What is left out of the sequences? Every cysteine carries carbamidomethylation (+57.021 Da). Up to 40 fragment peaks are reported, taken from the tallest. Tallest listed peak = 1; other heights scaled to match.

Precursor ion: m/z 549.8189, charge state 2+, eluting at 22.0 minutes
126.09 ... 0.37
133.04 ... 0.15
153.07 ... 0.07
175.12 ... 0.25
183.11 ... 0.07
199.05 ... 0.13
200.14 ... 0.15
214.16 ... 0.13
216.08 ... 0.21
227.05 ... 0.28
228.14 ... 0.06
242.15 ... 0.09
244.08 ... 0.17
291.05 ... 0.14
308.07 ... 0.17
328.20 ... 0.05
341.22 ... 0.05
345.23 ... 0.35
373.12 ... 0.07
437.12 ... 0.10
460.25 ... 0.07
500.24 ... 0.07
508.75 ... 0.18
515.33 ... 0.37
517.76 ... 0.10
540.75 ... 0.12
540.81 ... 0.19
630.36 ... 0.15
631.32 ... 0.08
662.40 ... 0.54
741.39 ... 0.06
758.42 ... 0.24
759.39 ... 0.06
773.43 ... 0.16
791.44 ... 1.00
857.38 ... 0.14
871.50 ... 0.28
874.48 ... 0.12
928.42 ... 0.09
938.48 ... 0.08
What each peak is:
mz,ion
175.12,y_1
345.23,y_2
460.25,y_3
630.36,y_4
758.42,y_5
871.50,y_6
228.14,b_2
341.22,b_3
328.20,y_2-NH3
741.39,y_5-NH3
200.14,a_2
540.81,parent-H2O(2+)
126.09,immonium K(ac)-NH3
Suggested sequence: QVLQK[Acetyl]DK[Acetyl]R
Assignment confidence: 0.90
Formula: C47H83N15O15
Monoisotopic mass: 1097.6193 Da
Precursor mass error: +3.6 ppm
Share of listed intensity explained: 32%
Cleavages seen: 6 of 7
Protein's organism: Saccharomyces cerevisiae
Precursor neutral mass: 1097.623 Da

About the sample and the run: This one is from Saccharomyces cerevisiae. Sample details: material: cells; medium: medium lacking leucine and uracil. The digestion used trypsin. MS instrument: Orbitrap Eclipse | fragmentation: HCD.